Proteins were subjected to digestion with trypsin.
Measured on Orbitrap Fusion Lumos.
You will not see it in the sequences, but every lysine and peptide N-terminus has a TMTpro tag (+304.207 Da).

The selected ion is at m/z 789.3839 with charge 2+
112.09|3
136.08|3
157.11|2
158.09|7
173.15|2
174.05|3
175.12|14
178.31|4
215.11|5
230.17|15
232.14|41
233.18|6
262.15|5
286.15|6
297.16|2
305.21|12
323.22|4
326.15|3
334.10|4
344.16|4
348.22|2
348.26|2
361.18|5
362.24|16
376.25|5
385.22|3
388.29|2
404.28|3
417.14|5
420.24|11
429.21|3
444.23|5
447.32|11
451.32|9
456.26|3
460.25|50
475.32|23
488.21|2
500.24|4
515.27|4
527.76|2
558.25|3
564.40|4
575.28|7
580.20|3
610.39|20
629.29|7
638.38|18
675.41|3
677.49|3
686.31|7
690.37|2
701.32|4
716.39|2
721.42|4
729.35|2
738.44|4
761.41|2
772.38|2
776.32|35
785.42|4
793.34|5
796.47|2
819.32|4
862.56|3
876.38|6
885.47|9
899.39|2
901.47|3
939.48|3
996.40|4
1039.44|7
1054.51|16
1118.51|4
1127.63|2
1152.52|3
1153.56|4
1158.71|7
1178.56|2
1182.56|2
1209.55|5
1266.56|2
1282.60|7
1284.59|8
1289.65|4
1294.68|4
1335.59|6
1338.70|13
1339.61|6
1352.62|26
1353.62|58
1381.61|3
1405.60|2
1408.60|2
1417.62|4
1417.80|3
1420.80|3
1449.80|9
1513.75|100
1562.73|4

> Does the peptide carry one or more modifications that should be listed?
Yes, it carries oxidation on M4 and dioxidation on W5.

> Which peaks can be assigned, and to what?
460.25 y4+ | 232.14 y2+ | 776.32 y6-NH3+ | 475.32 b2+ | 610.39 a3+ | 638.38 b3+ | 362.24 b1+ | 1054.51 b6-CH4SO+ | 175.12 y1+ | 305.21 whole tag | 447.32 a2+ | 158.09 y1-NH3+ | 575.28 y5+ | 1039.44 y8-CH4SO+ | 876.38 y7-CH4SO+ | 793.34 y6+ | 215.11 y2-NH3+ | 361.18 y3+ | 1118.51 b6+ | 721.42 b4-CH4SO+ | 344.16 y3-NH3+ | 785.42 b4+ | 1152.52 y9-CH4SO+ | 558.25 y5-NH3+ | 939.48 b5-CH4SO+ | 580.20 int M[+15.9949]W[+31.9898]DV | 136.08 immonium Y | 112.09 immonium R-NH3 | 157.11 y1-H2O+

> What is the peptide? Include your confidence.
GIYM[+15.9949]W[+31.9898]DVEGR
Confidence in the match: 90%
Alternative assignments: none in contention